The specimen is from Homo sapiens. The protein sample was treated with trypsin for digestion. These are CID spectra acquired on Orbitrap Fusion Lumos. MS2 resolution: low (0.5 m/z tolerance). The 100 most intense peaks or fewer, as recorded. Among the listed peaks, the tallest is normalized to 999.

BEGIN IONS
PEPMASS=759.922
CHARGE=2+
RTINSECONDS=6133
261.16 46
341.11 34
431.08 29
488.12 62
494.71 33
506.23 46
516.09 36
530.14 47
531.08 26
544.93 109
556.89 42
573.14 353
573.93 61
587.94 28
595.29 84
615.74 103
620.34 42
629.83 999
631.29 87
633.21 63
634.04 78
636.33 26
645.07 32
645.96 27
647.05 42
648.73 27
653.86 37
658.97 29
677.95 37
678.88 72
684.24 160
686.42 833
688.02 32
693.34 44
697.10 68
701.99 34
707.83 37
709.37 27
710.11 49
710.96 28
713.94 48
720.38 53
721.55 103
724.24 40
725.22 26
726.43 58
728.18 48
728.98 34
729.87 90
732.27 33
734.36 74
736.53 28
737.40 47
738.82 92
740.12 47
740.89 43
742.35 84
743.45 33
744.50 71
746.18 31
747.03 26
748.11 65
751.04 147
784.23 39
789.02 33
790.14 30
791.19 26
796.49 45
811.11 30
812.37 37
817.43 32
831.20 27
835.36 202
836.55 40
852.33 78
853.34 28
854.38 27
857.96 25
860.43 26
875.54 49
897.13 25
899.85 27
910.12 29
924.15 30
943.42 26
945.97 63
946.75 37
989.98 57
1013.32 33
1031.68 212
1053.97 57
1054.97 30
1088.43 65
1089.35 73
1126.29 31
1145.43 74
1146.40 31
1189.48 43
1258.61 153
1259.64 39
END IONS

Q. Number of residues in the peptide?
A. The peptide has 12 residues.

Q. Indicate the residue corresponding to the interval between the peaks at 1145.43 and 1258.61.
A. Subtraction gives 113.18, which matches the residue mass of leucine or isoleucine (L/I) (113.08).

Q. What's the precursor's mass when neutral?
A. (m/z − 1.00728) × 2 = 1517.829 Da.

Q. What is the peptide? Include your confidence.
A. [TMT6plex]-YLNTNPVGGLLE (prob. 0.99)

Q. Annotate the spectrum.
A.
* 261.16 = y2
* 431.08 = y4
* 506.23 = b2
* 620.34 = b3
* 684.24 = y7
* 693.34 = a4
* 721.55 = b4
* 751.04 = parent-H2O^2+
* 817.43 = b5-H2O
* 835.36 = b5
* 836.55 = b5 M+1
* 1031.68 = b7
* 1088.43 = b8
* 1145.43 = b9
* 1146.40 = b9 M+1
* 1258.61 = b10
* 1259.64 = b10 M+1

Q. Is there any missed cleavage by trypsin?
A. None present.

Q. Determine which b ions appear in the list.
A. b2, b3, b4, b5, b7, b8, b9 and b10.

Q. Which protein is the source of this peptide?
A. Double-stranded RNA-specific adenosine deaminase (ADAR, P55265), residues 722 to 733.